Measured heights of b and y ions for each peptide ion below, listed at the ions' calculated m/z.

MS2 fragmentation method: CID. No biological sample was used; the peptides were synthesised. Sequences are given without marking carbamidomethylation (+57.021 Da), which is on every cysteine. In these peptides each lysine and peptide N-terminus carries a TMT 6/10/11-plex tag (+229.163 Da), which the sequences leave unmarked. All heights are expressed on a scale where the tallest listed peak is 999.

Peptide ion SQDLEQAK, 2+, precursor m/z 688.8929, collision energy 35
317.202	90	b1
376.276	290	y1
445.261	100	b2
447.313	220	y2
560.288	999	b3
575.371	260	y3
673.372	200	b4
704.414	180	y4
802.414	270	b5
817.498	969	y5
930.473	230	b6
932.525	120	y6
1001.510	180	b7
1060.584	90	y7

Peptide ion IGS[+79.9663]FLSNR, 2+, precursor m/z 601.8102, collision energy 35
175.119	40	y1
289.162	100	y2
343.254	290	b1
376.194	969	y3
400.276	110	b2
430.687	30	y7^2
489.278	340	y4
567.274	80	b3
636.346	999	y5
714.343	50	b4
803.345	50	y6
827.427	360	b5
860.366	150	y7
914.459	30	b6
1028.502	130	b7

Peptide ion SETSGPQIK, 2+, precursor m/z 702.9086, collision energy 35
317.202	230	b1
357.739	54	y4^2
376.276	972	y1
386.250	27	y5^2
429.766	27	y6^2
446.245	635	b2
480.290	40	y7^2
489.360	702	y2
544.811	149	y8^2
547.292	297	b3
617.418	270	y3
634.325	513	b4
691.346	230	b5
714.471	500	y4
771.493	580	y5
788.399	67	b6
858.525	580	y6
916.457	729	b7
959.572	770	y7
1029.541	999	b8
1088.615	283	y8

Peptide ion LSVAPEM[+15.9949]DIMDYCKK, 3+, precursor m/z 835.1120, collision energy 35
343.254	90	b1
376.276	130	y1
430.286	90	b2
447.286	40	y3^2
529.355	999	b3
586.331	50	y5^2
600.392	290	b4
651.851	60	y6^2
708.393	500	y7^2
733.534	50	y2
765.907	10	y8^2
826.487	110	b6
839.424	10	y9^2
893.564	30	y3
903.946	10	y10^2
952.472	210	y11^2
987.991	110	y12^2
1037.525	30	y13^2
1056.628	60	y4
1064.530	60	b14^2
1081.041	80	y14^2
1088.550	120	b8
1171.655	90	y5
1201.634	10	b9
1302.695	30	y6
1332.674	10	b10
1447.701	120	b11

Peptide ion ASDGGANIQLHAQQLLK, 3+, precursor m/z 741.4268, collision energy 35
301.207	30	b1
365.755	10	y4^2
376.276	679	y1
388.239	40	b2
465.303	30	y6^2
489.360	599	y2
503.266	599	b3
533.832	470	y7^2
560.288	50	b4
590.374	130	y8^2
602.444	519	y3
617.309	150	b5
647.341	999	b11^2
654.404	80	y9^2
682.860	869	b12^2
688.346	150	b6
710.945	140	y10^2
730.502	490	y4
746.889	170	b13^2
767.967	30	y11^2
802.389	629	b7
803.486	260	y12^2
810.918	769	b14^2
831.996	20	y13^2
858.561	819	y5
860.507	709	y14^2
867.460	699	b15^2
915.473	310	b8
918.020	40	y15^2
924.002	649	b16^2
929.598	839	y6
961.536	100	y16^2
1043.532	440	b9
1066.657	370	y7
1156.616	689	b10
1179.741	90	y8
1293.675	30	b11
1307.800	40	y9
1364.712	20	b12

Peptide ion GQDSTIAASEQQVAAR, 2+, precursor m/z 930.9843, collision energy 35
287.192	50	b1
317.193	30	y3
415.250	110	b2
416.262	60	y4
530.277	919	b3
544.320	30	y5
617.309	90	b4
672.379	260	y6
718.357	270	b5
787.892	50	y15^2
801.421	70	y7
831.441	340	b6
888.453	270	y8
902.478	340	b7
959.490	260	y9
973.515	260	b8
1030.528	430	y10
1060.547	90	b9
1143.612	180	y11
1189.590	180	b10
1244.659	130	y12
1317.648	70	b11
1331.691	999	y13
1445.707	60	b12
1446.718	140	y14
1544.775	60	b13
1574.777	20	y15
1615.812	40	b14
1686.850	70	b15

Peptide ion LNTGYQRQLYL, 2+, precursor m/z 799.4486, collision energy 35
295.165	31	y2
343.254	104	b1
457.297	125	b2
531.798	219	b7^2
558.345	94	b3
571.304	31	y9^2
595.828	291	b8^2
615.366	104	b4
628.325	73	y10^2
652.370	593	b9^2
692.409	73	y5
733.901	999	b10^2
778.430	198	b5
820.468	52	y6
906.488	198	b6
983.531	31	y7
1040.552	166	y8
1062.589	52	b7
1141.600	114	y9
1190.648	10	b8
1255.643	291	y10
1303.732	31	b9